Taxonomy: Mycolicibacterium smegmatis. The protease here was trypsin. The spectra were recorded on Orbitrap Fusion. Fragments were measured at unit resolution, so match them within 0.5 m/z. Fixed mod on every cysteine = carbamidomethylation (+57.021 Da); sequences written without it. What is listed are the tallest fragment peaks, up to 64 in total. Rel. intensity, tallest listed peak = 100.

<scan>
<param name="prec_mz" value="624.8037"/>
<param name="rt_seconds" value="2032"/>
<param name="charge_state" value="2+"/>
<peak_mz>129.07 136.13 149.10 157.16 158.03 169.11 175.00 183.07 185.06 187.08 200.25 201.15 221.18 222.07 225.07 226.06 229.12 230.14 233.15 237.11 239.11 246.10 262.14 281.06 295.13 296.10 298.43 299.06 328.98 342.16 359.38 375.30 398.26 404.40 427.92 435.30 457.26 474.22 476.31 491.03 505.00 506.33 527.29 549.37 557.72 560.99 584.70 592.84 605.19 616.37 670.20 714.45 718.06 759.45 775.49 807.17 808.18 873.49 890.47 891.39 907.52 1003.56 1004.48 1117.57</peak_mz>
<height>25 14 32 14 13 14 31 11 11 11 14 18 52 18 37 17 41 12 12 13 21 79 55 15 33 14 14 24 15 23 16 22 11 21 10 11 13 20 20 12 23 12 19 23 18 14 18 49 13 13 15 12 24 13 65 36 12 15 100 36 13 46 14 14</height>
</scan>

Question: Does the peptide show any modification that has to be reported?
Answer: No, none.

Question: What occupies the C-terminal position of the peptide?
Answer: It is arginine (R).

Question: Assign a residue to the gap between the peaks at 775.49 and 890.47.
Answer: The residue matching the gap of 114.98 is aspartate (D), residue mass 115.03.

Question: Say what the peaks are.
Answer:
  175.00 y1 +R
  375.30 y3 +SI
  476.31 y4 +T
  775.49 y7 +GNQ
  890.47 y8 +D
  1003.56 y9 +L
  1117.57 y10 +N
  246.10 b2 +MN
  474.22 b4 +LD
  157.16 y1-H2O
  229.12 b2-NH3
  342.16 b3-NH3
  457.26 b4-NH3
  891.39 y8 iso1
  1004.48 y9 iso1

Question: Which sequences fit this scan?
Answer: MNLDGNQTSIR
Probability: 0.99

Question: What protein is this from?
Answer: Beta-lactamase (MSMEG_3040, A0QWR8), residues 1 to 11.

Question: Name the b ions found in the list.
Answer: b2 and b4.